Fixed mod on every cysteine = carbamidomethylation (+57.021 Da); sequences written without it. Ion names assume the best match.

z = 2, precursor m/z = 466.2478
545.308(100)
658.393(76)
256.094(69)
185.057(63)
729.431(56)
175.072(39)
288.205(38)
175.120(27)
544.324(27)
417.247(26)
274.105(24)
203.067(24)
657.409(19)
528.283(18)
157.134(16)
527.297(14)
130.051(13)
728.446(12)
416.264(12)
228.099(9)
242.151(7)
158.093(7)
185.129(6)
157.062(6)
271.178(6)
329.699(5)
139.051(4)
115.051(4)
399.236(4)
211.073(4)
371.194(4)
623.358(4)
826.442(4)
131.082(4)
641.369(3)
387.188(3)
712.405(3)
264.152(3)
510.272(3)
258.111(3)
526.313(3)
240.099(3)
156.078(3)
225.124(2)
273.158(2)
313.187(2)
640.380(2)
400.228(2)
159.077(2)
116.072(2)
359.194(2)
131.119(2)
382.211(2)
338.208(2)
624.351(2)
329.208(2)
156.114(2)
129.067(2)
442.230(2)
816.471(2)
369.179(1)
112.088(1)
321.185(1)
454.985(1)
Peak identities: 112.088 is imm R-NH3; 131.082 is int SA-CO; 157.134 is int AL-CO; 158.093 is y1-NH3; 159.077 is int SA; 175.072 is a2; 175.120 is y1; 185.057 is b2-H2O; 185.129 is int AL; 203.067 is b2; 242.151 is int LQ; 256.094 is b3-H2O; 258.111 is int QQ(+0.98); 271.178 is y2-NH3; 273.158 is y4^2; 274.105 is b3; 288.205 is y2; 313.187 is int ALQ; 321.185 is y5-NH3^2; 329.699 is y5^2; 359.194 is a4; 369.179 is b4-H2O; 371.194 is int LQQ(+0.98); 387.188 is b4; 399.236 is y3-H2O; 417.247 is y3; 442.230 is int ALQQ(+0.98); 527.297 is y4-H2O; 528.283 is y4-NH3; 545.308 is y4; 641.369 is y5-NH3; 658.393 is y5; 712.405 is y6-NH3; 729.431 is y6; 816.471 is y7
Proposed sequence: DSALQQ(+0.98)LR (confidence 0.90) or DSALQ(+0.98)QLR (confidence 0.10)
Molecular formula: C38H66N12O15
Calculated monoisotopic mass: 930.4771 Da
Intensity explained: 81%
Protein match: Centrosomal protein of 85 kDa (CEP85, Q6P2H3)
Protein positions: 622-629
Organism: Homo sapiens
Observed mass: 930.481 Da

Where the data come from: Species: Homo sapiens. Proteins were cut into peptides with trypsin. Fragmentation was carried out by HCD.